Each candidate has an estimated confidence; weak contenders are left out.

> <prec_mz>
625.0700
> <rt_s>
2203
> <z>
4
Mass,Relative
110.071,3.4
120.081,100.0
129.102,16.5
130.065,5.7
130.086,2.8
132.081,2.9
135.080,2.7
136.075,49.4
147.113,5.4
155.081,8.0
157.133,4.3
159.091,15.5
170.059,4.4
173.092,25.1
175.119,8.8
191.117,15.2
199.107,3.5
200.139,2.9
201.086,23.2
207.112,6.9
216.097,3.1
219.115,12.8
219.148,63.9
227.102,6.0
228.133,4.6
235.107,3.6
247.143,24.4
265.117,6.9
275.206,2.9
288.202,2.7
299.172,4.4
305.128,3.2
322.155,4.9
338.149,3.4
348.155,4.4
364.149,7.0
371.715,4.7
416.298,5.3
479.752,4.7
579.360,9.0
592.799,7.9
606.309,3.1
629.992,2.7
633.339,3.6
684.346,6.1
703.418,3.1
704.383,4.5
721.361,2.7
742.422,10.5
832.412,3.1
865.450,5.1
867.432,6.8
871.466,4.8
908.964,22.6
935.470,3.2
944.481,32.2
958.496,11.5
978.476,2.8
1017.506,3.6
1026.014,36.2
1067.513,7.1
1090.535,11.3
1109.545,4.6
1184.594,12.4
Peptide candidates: {"VFAEYASFRLEPESEYYKLR": "highly likely"}
Formula: C117H169N27O34
Error: +7.3 ppm
Share of listed intensity explained: 73%
Taxon: Homo sapiens
Matched peaks:
120.081,imm. F
219.148,a2
136.075,imm. Y
1026.014,y16++
944.481,y15++
173.092,internal AE-CO
247.143,b2
201.086,internal AE
908.964,y14++
958.496,y7
1090.535,y17++
742.422,y5
579.360,y4
175.119,y1
364.149,internal AEY
207.112,internal YA-CO
684.346,y16+++
227.102,internal EP
416.298,y3
865.450,y13++
871.466,y6
371.715,y5++
479.752,y7++
348.155,internal FAE
1017.506,y16-NH3++
235.107,internal YA
199.107,internal EP-CO
935.470,y15-H2O++
606.309,y14+++
200.139,y3-NH3++
288.202,y2
629.992,y15+++

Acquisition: The specimen is from Homo sapiens. Fragmentation type: HCD.